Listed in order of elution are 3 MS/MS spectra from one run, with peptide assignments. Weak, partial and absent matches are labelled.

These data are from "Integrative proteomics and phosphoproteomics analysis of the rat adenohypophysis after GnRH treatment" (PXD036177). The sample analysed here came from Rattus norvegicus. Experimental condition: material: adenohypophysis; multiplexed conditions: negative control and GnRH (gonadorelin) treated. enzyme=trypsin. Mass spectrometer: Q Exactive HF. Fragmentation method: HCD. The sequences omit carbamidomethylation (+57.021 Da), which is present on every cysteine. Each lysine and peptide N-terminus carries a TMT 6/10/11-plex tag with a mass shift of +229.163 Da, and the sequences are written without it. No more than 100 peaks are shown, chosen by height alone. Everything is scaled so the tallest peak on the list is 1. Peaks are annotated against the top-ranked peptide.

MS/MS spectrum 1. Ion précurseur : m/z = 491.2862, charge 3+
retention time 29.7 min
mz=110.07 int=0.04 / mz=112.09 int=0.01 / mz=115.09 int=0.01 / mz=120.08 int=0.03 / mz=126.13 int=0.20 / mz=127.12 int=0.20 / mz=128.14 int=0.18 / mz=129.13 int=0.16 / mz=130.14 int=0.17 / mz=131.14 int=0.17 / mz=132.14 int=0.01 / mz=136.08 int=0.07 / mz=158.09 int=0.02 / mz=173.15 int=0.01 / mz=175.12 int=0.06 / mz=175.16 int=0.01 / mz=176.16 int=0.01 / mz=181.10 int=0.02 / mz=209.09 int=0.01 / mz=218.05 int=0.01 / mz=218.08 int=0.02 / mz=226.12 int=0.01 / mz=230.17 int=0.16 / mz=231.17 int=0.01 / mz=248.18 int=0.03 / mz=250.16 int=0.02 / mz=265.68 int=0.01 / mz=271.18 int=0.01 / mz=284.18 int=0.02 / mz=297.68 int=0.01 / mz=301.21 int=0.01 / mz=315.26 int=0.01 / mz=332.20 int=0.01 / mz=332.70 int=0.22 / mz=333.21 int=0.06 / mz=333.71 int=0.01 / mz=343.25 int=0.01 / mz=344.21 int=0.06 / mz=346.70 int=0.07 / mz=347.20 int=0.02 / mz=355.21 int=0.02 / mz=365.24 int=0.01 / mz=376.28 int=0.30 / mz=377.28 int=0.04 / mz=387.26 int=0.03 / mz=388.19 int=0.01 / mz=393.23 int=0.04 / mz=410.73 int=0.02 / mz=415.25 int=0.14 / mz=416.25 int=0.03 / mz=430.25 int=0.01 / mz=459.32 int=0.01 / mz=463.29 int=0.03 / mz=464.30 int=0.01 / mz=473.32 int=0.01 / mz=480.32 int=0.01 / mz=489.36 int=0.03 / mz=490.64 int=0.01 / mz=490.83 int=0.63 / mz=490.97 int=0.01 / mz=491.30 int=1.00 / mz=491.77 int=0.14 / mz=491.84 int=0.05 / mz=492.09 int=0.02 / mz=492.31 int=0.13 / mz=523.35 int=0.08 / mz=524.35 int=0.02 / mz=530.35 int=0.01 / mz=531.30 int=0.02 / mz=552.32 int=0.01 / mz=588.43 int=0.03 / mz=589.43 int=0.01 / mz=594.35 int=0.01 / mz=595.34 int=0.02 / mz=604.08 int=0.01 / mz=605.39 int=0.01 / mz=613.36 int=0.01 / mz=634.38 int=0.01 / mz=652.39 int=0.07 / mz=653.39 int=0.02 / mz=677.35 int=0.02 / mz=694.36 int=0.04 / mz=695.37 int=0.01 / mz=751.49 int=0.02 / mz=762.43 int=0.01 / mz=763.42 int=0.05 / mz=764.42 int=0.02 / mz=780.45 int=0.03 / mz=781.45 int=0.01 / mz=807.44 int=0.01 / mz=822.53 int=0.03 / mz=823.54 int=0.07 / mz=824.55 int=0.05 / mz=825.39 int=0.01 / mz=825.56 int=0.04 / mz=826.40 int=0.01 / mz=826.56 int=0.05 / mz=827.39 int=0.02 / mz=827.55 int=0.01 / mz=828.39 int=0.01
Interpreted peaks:
* 120.08 = imm(F)
* 126.13 = tag reporter
* 127.12 = tag reporter
* 128.14 = tag reporter
* 129.13 = tag reporter
* 130.14 = tag reporter
* 131.14 = tag reporter
* 132.14 = tag reporter isotope
* 230.17 = cleaved tag
* 231.17 = cleaved tag isotope
* 344.21 = b(1)
* 376.28 = y(1)
* 377.28 = y(1) isotope
* 387.26 = a(2)
* 415.25 = b(2)
* 416.25 = b(2) isotope
* 430.25 = y(5)-H2O^2
* 523.35 = y(2)
* 524.35 = y(2) isotope
* 595.34 = b(4)
* 634.38 = y(3)-H2O
* 652.39 = y(3)
* 653.39 = y(3) isotope
* 762.43 = y(4)-H2O
* 763.42 = y(4)-NH3
* 764.42 = y(4)-NH3 isotope
* 780.45 = y(4)
* 781.45 = y(4) isotope
Peptide candidates: {"NAPT(-h2o)PQEFK": "70%"}
Precursor neutral mass: 1470.837 Da

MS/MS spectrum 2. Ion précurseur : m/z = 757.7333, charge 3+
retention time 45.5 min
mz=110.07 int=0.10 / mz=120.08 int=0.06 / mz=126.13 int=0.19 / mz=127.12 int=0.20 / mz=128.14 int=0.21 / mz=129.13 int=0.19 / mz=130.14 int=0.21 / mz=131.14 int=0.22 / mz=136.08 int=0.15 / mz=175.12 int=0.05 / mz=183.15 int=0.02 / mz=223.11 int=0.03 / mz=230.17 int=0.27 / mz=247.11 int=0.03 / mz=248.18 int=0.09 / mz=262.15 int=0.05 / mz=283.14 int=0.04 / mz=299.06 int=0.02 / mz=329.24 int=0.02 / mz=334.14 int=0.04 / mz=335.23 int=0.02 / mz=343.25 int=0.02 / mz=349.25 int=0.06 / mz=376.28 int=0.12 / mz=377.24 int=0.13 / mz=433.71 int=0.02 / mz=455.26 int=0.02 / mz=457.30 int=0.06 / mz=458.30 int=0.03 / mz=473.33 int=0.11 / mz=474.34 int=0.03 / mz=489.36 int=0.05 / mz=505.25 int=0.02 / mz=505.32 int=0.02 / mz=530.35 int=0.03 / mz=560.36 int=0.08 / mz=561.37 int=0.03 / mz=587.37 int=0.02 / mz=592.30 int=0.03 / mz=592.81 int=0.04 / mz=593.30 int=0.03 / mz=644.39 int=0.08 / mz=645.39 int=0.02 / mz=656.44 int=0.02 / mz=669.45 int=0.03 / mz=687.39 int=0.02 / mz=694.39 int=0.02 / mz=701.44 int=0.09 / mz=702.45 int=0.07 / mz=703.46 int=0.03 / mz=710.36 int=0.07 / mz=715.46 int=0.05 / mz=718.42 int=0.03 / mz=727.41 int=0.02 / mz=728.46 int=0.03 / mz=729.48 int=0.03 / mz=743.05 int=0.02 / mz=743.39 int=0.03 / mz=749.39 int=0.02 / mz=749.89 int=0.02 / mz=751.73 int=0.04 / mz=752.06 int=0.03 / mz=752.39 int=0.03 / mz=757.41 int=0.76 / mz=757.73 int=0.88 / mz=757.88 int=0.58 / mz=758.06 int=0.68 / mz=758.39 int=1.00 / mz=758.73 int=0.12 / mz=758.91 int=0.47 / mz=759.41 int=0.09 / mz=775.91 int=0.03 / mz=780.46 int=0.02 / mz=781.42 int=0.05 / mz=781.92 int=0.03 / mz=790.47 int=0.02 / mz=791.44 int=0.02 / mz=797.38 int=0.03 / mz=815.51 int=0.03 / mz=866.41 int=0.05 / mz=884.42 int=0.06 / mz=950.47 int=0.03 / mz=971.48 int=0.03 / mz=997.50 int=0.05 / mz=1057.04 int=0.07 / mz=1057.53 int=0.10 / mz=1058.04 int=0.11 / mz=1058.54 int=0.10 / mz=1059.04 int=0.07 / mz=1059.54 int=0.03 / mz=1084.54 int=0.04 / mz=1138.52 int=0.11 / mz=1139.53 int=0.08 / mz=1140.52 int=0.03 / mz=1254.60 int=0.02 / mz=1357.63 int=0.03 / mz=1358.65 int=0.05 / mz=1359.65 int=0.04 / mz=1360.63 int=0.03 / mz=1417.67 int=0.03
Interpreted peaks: no ion series assigned
Peptide candidates: not identified
Precursor neutral mass: 2270.178 Da

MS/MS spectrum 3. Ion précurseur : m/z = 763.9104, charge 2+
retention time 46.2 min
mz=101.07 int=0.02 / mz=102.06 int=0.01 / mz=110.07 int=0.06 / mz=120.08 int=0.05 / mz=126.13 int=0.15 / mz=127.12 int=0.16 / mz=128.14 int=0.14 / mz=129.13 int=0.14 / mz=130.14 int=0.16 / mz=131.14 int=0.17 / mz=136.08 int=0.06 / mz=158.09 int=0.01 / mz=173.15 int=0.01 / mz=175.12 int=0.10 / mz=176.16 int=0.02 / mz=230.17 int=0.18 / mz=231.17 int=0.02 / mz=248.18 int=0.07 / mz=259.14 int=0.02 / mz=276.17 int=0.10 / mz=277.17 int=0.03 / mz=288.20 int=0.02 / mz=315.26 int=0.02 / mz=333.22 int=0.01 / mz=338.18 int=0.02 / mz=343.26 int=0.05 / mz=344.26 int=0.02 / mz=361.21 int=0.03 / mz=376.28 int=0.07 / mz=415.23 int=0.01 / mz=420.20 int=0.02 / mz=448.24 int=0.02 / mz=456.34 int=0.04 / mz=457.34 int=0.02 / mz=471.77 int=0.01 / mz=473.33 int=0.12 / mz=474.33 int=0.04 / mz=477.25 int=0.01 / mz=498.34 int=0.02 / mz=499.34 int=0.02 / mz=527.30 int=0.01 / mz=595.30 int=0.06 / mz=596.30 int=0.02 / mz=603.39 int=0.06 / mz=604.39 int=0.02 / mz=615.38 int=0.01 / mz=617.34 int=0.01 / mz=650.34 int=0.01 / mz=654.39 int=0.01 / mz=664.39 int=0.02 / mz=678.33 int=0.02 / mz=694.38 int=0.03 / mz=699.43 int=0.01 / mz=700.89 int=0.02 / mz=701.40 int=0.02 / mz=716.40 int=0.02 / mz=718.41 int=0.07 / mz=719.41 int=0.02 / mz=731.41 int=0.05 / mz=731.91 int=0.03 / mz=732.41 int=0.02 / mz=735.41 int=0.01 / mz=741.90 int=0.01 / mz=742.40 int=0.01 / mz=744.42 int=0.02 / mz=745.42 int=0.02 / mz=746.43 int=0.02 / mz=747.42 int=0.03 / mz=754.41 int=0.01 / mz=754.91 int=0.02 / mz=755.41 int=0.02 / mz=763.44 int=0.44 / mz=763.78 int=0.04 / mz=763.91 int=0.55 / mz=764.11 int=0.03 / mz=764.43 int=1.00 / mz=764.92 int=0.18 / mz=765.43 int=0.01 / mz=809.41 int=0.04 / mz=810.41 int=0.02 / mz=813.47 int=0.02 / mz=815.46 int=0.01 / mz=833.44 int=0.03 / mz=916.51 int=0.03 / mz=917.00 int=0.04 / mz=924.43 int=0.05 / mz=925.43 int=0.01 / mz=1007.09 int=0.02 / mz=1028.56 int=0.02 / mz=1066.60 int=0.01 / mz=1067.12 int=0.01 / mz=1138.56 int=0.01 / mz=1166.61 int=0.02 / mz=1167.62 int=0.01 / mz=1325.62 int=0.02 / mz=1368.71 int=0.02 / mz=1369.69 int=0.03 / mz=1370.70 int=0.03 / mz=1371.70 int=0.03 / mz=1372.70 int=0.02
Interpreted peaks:
* 120.08 = imm(F)
* 126.13 = tag reporter
* 127.12 = tag reporter
* 128.14 = tag reporter
* 129.13 = tag reporter
* 130.14 = tag reporter
* 131.14 = tag reporter
* 158.09 = y(1)-NH3
* 175.12 = y(1)
* 230.17 = cleaved tag
* 231.17 = cleaved tag isotope
* 259.14 = y(2)-NH3
* 276.17 = y(2)
* 277.17 = y(2) isotope
* 333.22 = a(1)
* 361.21 = b(1)
* 448.24 = b(2)
* 603.39 = y(5)
* 604.39 = y(5) isotope
* 694.38 = b(4)
* 718.41 = y(6)
* 719.41 = y(6) isotope
* 754.91 = precursor-H2O^2
* 755.41 = precursor-H2O^2 isotope
* 763.91 = precursor^2
* 809.41 = b(5)
* 810.41 = b(5) isotope
* 833.44 = y(7)
* 924.43 = b(6)
* 925.43 = b(6) isotope
* 1138.56 = b(8)
* 1166.61 = y(10)
* 1167.62 = y(10) isotope
Peptide candidates: {"MSFVN(deam)DLTITR": "99%"}
Mods: deamidation on N5 | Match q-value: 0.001 | Precursor neutral mass: 1525.806 Da | Stretches of unproven order: F3-V4, L7-T8